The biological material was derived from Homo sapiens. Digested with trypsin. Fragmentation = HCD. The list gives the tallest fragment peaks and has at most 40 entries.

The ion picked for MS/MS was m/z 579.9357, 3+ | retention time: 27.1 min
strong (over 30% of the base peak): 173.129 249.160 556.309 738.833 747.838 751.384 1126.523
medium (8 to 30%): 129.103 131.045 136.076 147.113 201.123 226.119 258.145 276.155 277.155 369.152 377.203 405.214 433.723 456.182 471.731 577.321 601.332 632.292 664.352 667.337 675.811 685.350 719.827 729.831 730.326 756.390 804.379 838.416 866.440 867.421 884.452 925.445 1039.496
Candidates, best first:
1. (+43.01)-SLGSSHSNSSSSSLTEK | 99%
Modifications: carbamylation on the N-terminus
Monoisotopic mass: 1736.7813 Da
Precursor error: +2.3 ppm
Matched intensity: 58%
Protein's organism: Homo sapiens
Order not fixed by the main ion series: G3-S4, S13-L14
Matched peaks: 129.103 -> y1-H2O | 131.045 -> b1 | 147.113 -> y1 | 173.129 -> int SL-CO | 201.123 -> int SL | 226.119 -> b2-H2O | 258.145 -> y2-H2O | 276.155 -> y2 | 369.152 -> int GSSH | 377.203 -> y3 | 577.321 -> y5 | 632.292 -> y12^2+ | 664.352 -> y6 | 675.811 -> y13^2+ | 738.833 -> y15-H2O^2+ | 747.838 -> y15^2+ | 751.384 -> y7 | 804.379 -> y16^2+ | 838.416 -> y8 | 925.445 -> y9 | 1039.496 -> y10 | 1126.523 -> y11